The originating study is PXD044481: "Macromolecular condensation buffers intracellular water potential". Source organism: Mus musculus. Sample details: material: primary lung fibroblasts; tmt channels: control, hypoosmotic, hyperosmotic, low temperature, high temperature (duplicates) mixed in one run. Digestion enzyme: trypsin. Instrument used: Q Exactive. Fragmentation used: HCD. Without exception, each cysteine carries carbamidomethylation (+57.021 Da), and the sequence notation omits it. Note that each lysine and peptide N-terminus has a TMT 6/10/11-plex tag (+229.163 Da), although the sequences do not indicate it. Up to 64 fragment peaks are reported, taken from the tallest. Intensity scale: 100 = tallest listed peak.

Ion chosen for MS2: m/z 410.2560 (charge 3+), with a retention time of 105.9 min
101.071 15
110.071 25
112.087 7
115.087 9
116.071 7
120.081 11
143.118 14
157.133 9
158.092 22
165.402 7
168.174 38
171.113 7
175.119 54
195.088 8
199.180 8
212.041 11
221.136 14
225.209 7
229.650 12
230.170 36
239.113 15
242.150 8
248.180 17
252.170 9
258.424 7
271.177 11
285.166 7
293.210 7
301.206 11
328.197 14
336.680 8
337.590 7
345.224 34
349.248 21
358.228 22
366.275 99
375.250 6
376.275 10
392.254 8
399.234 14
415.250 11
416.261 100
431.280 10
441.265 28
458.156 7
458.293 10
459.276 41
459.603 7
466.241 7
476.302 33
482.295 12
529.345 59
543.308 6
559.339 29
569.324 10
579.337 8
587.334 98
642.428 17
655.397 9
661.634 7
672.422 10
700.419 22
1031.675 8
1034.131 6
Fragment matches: 175.119 (y1); 345.224 (y3); 416.261 (y4); 529.345 (y5); 642.428 (y6); 301.206 (b1); 358.228 (b2); 459.276 (b3); 587.334 (b4); 700.419 (b5); 158.092 (y1-NH3); 271.177 (y2-NH3); 328.197 (y3-NH3); 399.234 (y4-NH3); 441.265 (b3-H2O); 569.324 (b4-H2O); 431.280 (a3); 559.339 (a4); 672.422 (a5); 143.118 (GL-CO internal); 171.113 (GL internal); 242.150 (QL internal); 101.071 (immonium Q); 112.087 (immonium R-NH3); 230.170 (whole tag)
Interpretation: AGTQLLAGLR (confidence 0.99)
Modified residues: only the fixed ones
Formula: C51[13C]4H98N15[15N]O15
Monoisotopic mass: 1227.7502 Da
Explained intensity: 57%
Backbone bonds with an ion: 8 of 9
Protein match: Integrin alpha-V (Itgav, P43406)
Location: 719-728